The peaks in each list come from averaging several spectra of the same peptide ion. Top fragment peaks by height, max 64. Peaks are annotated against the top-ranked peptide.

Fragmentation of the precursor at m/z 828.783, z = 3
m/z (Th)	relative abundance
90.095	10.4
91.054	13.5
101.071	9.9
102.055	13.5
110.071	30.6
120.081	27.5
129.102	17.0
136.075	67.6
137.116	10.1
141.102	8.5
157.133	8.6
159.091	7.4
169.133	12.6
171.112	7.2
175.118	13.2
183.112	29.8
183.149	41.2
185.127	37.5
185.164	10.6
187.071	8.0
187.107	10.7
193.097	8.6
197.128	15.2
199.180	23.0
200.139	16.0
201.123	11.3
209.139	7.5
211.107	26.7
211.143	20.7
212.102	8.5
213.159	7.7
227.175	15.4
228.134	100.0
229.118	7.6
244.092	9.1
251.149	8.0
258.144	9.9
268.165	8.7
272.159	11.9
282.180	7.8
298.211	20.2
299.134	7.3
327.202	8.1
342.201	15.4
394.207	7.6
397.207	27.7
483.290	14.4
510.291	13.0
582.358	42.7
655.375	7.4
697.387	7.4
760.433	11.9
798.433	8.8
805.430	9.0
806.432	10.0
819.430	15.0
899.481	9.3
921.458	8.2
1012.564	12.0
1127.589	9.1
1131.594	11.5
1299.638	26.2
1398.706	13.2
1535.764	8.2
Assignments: 102.055 -> imm. E, 110.071 -> imm. H, 185.127 -> y(1), 200.139 -> a(2), 211.107 -> b(2)-NH3, 228.134 -> b(2), 268.165 -> internal PIG, 298.211 -> y(2), 327.202 -> b(3), 397.207 -> internal PIGE, 483.290 -> y(5), 510.291 -> internal PIGEI, 582.358 -> y(6), 697.387 -> y(7), 798.433 -> y(8), 899.481 -> y(9), 1012.564 -> y(10), 1127.589 -> y(11), 1299.638 -> y(13), 1398.706 -> y(14), 1535.764 -> y(15)
Peptide: LNVPIGEILHVGDDLTTDVGGAIR(+10)
ID confidence: confident
Modifications: a heavy SILAC label on R24
Monoisotopic mass: 2483.3259 Da
Explained intensity: 43%
Bond coverage: 14 of 23
Organism: Escherichia coli

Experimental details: Sampled organism(s): Escherichia coli. Fragmented using HCD.